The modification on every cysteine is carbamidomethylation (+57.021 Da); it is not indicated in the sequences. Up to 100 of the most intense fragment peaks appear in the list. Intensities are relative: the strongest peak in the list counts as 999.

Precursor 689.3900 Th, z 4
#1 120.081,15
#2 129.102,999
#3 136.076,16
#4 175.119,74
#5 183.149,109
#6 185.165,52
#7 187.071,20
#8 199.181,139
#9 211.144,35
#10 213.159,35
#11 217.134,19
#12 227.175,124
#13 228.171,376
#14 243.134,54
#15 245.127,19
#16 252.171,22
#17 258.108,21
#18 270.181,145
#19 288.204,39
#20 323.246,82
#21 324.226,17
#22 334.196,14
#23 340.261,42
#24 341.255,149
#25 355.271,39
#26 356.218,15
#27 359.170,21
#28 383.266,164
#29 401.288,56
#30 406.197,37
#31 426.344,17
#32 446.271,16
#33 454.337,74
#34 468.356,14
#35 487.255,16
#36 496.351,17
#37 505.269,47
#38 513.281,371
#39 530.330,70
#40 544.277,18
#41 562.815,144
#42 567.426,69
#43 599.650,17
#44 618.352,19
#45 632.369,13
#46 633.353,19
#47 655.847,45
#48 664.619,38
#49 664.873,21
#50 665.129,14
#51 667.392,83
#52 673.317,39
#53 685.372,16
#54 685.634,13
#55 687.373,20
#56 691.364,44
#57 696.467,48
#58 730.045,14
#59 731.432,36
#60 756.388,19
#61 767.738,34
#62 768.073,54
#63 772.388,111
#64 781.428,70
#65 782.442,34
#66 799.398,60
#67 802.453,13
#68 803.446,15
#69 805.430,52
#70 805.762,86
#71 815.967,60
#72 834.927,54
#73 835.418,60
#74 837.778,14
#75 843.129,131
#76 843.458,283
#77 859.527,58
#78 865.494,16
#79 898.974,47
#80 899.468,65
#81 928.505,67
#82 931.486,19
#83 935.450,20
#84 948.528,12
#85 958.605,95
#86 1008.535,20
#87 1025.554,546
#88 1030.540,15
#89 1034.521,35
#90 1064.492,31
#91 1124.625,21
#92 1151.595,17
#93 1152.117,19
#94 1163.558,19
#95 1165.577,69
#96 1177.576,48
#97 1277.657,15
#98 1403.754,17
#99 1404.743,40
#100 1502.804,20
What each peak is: [(120.08, "imm. F"), (136.08, "imm. Y"), (175.12, "y(1)"), (187.07, "internal GE"), (199.18, "internal LI-28"), (211.14, "b(2)-17"), (217.13, "internal PF-28"), (227.18, "internal LI"), (228.17, "b(2)"), (243.13, "internal LE"), (245.13, "internal PF"), (258.11, "internal EAG"), (288.20, "y(2)"), (323.25, "b(3)-18"), (324.23, "b(3)-17"), (334.20, "y(5)^2"), (340.26, "internal LIL"), (341.26, "b(3)"), (355.27, "internal KLI"), (356.22, "internal ILE"), (359.17, "internal PFN"), (401.29, "y(3)"), (406.20, "internal LEY"), (426.34, "a(4)"), (454.34, "b(4)"), (468.36, "internal KLIL"), (505.27, "internal LEYV"), (513.28, "y(8)^2"), (530.33, "y(4)"), (562.82, "y(9)^2"), (567.43, "b(5)"), (599.65, "y(16)^3"), (655.85, "y(11)^2"), (664.62, "y(23)^4"), (664.87, "y(23)^4 13C"), (665.13, "y(23)^4 13C2"), (667.39, "y(5)"), (691.36, "y(12)^2"), (696.47, "b(6)"), (730.05, "y(19)^3"), (767.74, "y(20)^3"), (768.07, "y(20)^3 13C"), (781.43, "y(6)"), (799.40, "y(14)^2"), (805.43, "y(21)^3"), (805.76, "y(21)^3 13C"), (815.97, "b(15)^2"), (834.93, "y(15)^2"), (843.13, "y(22)^3"), (843.46, "y(22)^3 13C"), (859.53, "b(7)"), (865.49, "b(16)^2"), (898.97, "y(16)^2"), (899.47, "y(16)^2 13C"), (928.51, "y(7)"), (958.61, "b(8)"), (1008.54, "y(8)-17"), (1025.55, "y(8)"), (1124.63, "y(9)")]
Leading candidate: VKLILEYVKASEAGEVPFNHEILR - probable
PTMs: none | Precursor error: +7.0 ppm | Protein match: COP9 signalosome complex subunit 6 (COPS6, Q7L5N1) | Order not shown by the fragments: S11-E12, G14-E15

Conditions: In terms of species, the sample is from Homo sapiens. Proteins were digested with trypsin. Frag. method: HCD.